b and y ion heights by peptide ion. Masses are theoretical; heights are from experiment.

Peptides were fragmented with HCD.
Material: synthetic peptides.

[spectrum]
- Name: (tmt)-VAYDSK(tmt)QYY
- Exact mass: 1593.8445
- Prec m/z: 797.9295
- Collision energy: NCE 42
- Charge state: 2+
       质荷比       相对强度         归属
   182.081          5         y1
   329.239         79         b1
   400.276         57         b2
   561.832          5      b6 2+
   563.339         15         b3
   625.861          4      b7 2+
   678.366        100         b4
   765.398         19         b5
   830.461          8         y4
   917.493         21         y5
  1032.520          7         y6
  1195.583          5         y7
  1266.620          8         y8

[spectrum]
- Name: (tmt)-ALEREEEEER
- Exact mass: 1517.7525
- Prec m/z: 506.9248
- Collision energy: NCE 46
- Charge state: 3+
       质荷比       相对强度         归属
   175.119        100         y1
   301.207         48         b1
   304.162         38         y2
   350.221          6      b4 2+
   414.291         36         b2
   433.204         11         y3
   479.264         11      b6 2+
   543.334         14         b3
   543.785         10      b7 2+
   562.247         17         y4
   608.306          6      b8 2+
   691.289         13         y5
   820.332          8         y6

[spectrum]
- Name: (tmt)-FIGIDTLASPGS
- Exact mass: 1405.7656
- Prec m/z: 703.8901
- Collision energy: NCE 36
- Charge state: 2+
       质荷比       相对强度         归属
   163.071          3         y2
   260.124        100         y3
   347.156         17         y4
   377.239         14         b1
   490.323         15         b2
   547.344         17         b3
   660.428         19         b4
   775.455         43         b5
   876.503         42         b6
   989.587         24         b7
  1060.624         24         b8
  1147.656         13         b9

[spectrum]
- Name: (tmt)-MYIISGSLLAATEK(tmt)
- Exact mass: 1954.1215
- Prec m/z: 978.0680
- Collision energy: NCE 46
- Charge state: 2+
       质荷比       相对强度         归属
   361.211         95         b1
   376.276         33         y1
   505.318         10         y2
   524.274        100         b2
   606.366          9         y3
   637.358         45         b3
   677.403          8         y4
   748.440          7         y5
   750.442         17         b4
   837.474          6         b5
   861.524          3         y6
   894.496          5         b6
   981.528          9         b7
  1094.612          2         b8

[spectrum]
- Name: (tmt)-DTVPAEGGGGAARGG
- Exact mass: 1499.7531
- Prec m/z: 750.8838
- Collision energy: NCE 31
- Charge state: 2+
       质荷比       相对强度         归属
   289.162          2         y3
   345.197         38         b1
   360.199          2         y4
   431.236          1         y5
   446.245         43         b2
   488.258          1         y6
   528.265          2     y13 2+
   545.313        100         b3
   602.300          2         y8
   642.366          1         b4
   659.322         32         y9
   684.857         24     b13 2+
   713.403          9         b5
   788.365          4        y10
   842.446         15         b6
   859.402          4        y11
   899.467          2         b7
   956.454         70        y12
  1013.510          1         b9
  1055.523          7        y13
  1070.532          2        b10
  1141.569          2        b11
  1156.571         14        y14
  1212.606          2        b12

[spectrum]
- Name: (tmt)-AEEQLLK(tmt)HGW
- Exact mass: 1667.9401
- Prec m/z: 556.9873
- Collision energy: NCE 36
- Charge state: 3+
       质荷比       相对强度         归属
   205.097          4         y1
   262.119          8         y2
   301.207          7         b1
   378.721          3      y4 2+
   399.178         25         y3
   430.250         18         b2
   435.263          2      y5 2+
   491.805          2      y6 2+
   555.835          1      y7 2+
   559.292         36         b3
   635.892        100      b7 2+
   687.351         60         b4
   704.422          5      b8 2+
   756.435         24         y4
   800.435         31         b5
   869.519         10         y5
   913.519         11         b6
   982.604          2         y6

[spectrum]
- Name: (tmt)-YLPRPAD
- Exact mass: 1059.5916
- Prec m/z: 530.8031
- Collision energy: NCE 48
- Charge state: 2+
       质荷比       相对强度         归属
   134.045          2         y1
   205.082          6         y2
   302.135         59         y3
   380.239          9      b4 2+
   393.234        100         b1
   428.766          2      b5 2+
   458.236          2         y4
   506.318         68         b2
   555.289         13         y5
   603.370          4         b3
   668.373          4         y6

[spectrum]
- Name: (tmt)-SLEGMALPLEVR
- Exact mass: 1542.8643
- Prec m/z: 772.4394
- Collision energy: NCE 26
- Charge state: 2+
       质荷比       相对强度         归属
   175.119         44         y1
   274.187        100         y2
   317.202         22         b1
   430.286         13         b2
   559.329         38         b3
   613.367         23         y5
   616.350          7         b4
   726.451         14         y6
   747.391         14         b5
   797.488         16         y7
   818.428         29         b6
   928.528          8         y8
   931.512         84         b7
   985.550         37         y9
  1114.593         23        y10
  1141.649          6         b9
  1270.691         63        b10
  1369.760         19        b11

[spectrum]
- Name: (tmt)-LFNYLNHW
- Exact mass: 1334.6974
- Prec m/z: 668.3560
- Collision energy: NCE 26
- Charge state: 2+
       质荷比       相对强度         归属
   205.097          3         y1
   342.156         31         y2
   343.254          4         b1
   456.199          9         y3
   490.323          3         b2
   566.311         55      b7 2+
   569.283          2         y4
   604.366          8         b3
   732.346          1         y5
   767.429         23         b4
   880.513         34         b5
   994.556        100         b6
  1131.615          5         b7

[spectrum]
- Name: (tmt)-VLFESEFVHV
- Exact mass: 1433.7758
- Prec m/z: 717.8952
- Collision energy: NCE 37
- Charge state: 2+
       质荷比       相对强度         归属
   255.145        100         y2
   329.239         21         b1
   354.214          7         y3
   442.323         23         b2
   501.282          2         y4
   589.391         16         b3
   659.356          2      b9 2+
   718.434         29         b4
   805.466         16         b5
   934.508         67         b6
  1081.577         44         b7
  1180.645         16         b8

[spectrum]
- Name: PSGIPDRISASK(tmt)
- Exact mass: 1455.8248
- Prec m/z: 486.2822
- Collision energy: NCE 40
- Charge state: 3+
       质荷比       相对强度         归属
   185.092         27         b2
   242.114         50         b3
   355.198          4         b4
   376.276         27         y1
   445.785         52      y6 2+
   463.308         25         y2
   503.298          6      y7 2+
   534.345         19         y3
   551.825        100      y8 2+
   608.367          4      y9 2+
   621.377         55         y4
   636.877         38     y10 2+
   680.393         98     y11 2+
   723.378          2         b7
   734.461         34         y5
  1102.642          4         y8

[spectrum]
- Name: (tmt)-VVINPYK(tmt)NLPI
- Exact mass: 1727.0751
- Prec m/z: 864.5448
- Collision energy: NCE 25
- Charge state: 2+
       质荷比       相对强度         归属
   229.155          3         y2
   329.239          8         b1
   428.307          8         b2
   541.391          9         b3
   636.908          6      b7 2+
   655.434         10         b4
   693.929         10      b8 2+
   750.471        100      b9 2+
   798.997          4     b10 2+
   813.540          1         y5
  1073.656          6         y7
  1187.699          4         y8
  1300.783          2         y9
  1399.851          2        y10